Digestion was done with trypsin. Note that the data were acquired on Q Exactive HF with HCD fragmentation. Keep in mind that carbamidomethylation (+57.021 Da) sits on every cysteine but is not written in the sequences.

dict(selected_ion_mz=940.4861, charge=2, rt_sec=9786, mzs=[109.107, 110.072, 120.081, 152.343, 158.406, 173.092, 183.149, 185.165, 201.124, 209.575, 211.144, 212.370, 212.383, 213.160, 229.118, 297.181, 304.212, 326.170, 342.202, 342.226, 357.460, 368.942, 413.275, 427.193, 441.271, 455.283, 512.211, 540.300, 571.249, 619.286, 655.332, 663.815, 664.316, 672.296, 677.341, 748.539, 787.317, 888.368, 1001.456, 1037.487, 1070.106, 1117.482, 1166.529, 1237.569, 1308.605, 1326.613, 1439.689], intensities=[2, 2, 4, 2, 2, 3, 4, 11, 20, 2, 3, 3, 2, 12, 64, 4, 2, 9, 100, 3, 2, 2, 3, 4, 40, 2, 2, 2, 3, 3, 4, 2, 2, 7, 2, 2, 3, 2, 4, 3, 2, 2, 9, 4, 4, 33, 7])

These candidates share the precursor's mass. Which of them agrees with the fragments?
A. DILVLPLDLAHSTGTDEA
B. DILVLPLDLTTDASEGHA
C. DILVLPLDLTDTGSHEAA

Answer: C

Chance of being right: 99%
Fragment annotation: 110.072 = imm H, 183.149 = internal LP-CO, 185.165 = internal LV-CO, 201.124 = a2, 211.144 = internal LP, 213.160 = internal LV, 229.118 = b2, 326.170 = internal PLD, 342.202 = b3, 413.275 = a4, 427.193 = y4, 441.271 = b4, 540.300 = internal PLDLT, 571.249 = y6, 655.332 = internal PLDLTD, 663.815 = y13(2+), 664.316 = y13(2+) 13C, 672.296 = y7, 787.317 = y8, 888.368 = y9, 1001.456 = y10, 1308.605 = y13-H2O, 1326.613 = y13, 1439.689 = y14